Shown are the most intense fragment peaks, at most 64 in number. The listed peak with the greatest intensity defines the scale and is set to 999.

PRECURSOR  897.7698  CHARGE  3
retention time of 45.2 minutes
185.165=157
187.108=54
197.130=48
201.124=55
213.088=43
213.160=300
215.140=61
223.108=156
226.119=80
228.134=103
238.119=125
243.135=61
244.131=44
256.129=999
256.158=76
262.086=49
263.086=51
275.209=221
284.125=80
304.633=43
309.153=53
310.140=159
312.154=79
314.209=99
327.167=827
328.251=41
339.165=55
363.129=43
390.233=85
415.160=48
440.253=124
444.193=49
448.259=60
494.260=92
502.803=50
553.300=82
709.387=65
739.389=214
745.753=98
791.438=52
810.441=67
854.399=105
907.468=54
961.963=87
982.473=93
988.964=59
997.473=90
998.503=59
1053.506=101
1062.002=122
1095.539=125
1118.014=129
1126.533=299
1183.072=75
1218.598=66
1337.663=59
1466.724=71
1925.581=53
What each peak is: 275.209 y2 +KK; 390.233 y3 +D; 553.300 y4 +Y; 739.389 y5 +W; 854.399 y6 +D; 982.473 y7 +Q; 1095.539 y8 +I; 1337.663 y10 +NK; 1466.724 y11 +E; 961.963 y15^2+; 1062.002 y17^2+ +EA; 1126.533 y18^2+ +E; 1183.072 y19^2+ +L; 1218.598 y20^2+ +A; 256.129 b2 +(fo)-VQ; 327.167 b3 +A; 440.253 b4 +L; 997.473 b9; 187.108 y3-17^2+; 988.964 y16-17^2+; 1053.506 y17-17^2+; 1118.014 y18-17^2+; 238.119 b2-18; 309.153 b3-18; 310.140 b3-17; 228.134 a2; 215.140 internal LE-28; 243.135 internal LE; 244.131 internal DK; 415.160 internal ANND
Sequences that fit:
1. (fo)-VQALEEANNDLENKIQDWYDKK (prob. 0.90)
Chemical formula: C117H179N31O42 | Mass error: +1.9 ppm | Share of listed intensity explained: 69% | Bonds covered: 15 of 21 | From protein: Keratin, type I cytoskeletal 9 (KRT9, P35527) | Protein positions: 171-192 | Protein's organism: Homo sapiens | Measured neutral mass: 2690.288 Da

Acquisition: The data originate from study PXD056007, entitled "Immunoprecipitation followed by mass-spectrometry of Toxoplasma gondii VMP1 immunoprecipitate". Taxon: Toxoplasma gondii RH. The sample: strain: RH TIR1; material: tachyzoites grown in human foreskin fibroblasts; genotype: parental (RHTIR1); treatment: no auxin (IAA); time: 48 h post-infection; extract: anti-HA immunoprecipitate. The digestion used trypsin. Peptides were fragmented with HCD and the spectra were recorded on Q Exactive HF.